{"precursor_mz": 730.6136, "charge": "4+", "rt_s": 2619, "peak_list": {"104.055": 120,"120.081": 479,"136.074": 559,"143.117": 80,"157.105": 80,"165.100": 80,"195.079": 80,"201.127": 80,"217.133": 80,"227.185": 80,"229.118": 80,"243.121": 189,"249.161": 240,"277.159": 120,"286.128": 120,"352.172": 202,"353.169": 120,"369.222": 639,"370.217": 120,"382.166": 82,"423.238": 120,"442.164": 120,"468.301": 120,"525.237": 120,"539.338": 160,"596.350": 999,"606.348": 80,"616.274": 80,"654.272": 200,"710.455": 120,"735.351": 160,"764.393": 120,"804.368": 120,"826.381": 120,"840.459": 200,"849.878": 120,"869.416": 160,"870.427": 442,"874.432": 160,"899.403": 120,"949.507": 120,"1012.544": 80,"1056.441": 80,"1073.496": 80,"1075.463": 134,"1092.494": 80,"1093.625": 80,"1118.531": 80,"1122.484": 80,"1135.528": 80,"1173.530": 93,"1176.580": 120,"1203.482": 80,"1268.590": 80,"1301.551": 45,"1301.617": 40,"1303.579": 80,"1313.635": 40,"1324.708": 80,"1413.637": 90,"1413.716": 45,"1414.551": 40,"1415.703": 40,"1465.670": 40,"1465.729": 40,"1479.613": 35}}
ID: YIPSNTFSYYDQVLDTTAMLGAVPPR - high, 90%
Mass error: +3.2 ppm
Matched intensity: 44%
Bond coverage: 8 of 25
Order not shown by the fragments: Y1-I2, P3-Y9, Y10-T16, T17-A18, M19-L20, P24-R26
Annotated peaks:
immonium M	104.055
immonium F	120.081
immonium Y	136.074
internal LD	229.118
a(2)	249.161
b(2)	277.159
y(3)	369.222
internal YYD	442.164
y(4)	468.301
y(5)	539.338
y(6)	596.350
y(8)	840.459
y(10)	1012.544
b(9)	1073.496
y(24)-17(2+)	1313.635
y(13)-17	1324.708

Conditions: In terms of species, the sample is from Actinidia chinensis. Sample conditions: material: extracellular vesicles from pollen; treatment: germinated pollen; medium: germination medium (10% sucrose, boric acid, calcium nitrate). Peptides were produced with trypsin as the protease. Instrument used: TripleTOF 6600.